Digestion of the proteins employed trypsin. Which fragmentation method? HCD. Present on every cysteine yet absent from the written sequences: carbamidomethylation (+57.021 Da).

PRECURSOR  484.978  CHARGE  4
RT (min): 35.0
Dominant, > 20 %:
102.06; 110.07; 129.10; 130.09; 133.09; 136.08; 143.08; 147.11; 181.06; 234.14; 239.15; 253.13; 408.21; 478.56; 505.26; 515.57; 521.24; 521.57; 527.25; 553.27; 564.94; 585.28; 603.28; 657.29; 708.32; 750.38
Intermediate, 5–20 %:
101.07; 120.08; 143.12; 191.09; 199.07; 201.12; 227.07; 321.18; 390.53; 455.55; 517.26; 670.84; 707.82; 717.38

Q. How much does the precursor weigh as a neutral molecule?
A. 1935.883 Da, which is the difference m/z − 1.00728 multiplied by 4.

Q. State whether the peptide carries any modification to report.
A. None to report.

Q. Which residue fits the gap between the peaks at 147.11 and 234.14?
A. The separation is 87.03, consistent with serine (S) at residue mass 87.03.

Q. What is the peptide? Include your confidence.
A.
#1 EDLQSSRDRDETPSSSK | 0.99

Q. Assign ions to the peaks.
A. Q immonium at 101.07; a(1) at 102.06; y(1)-H2O at 129.10; y(1)-NH3 at 130.09; y(1) at 147.11; b(2)-H2O at 227.07; y(2) at 234.14; y(5)²⁺ at 253.13; y(3) at 321.18; y(4) at 408.21; y(12)³⁺ at 455.55; y(5) at 505.26; y(14)³⁺ at 527.25; y(15)³⁺ at 564.94; b(11)-H2O²⁺ at 657.29; b(12)-H2O²⁺ at 707.82; b(12)-H2O²⁺ 13C at 708.32

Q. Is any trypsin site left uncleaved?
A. Yes; the enzyme missed 2, after R7 and R9.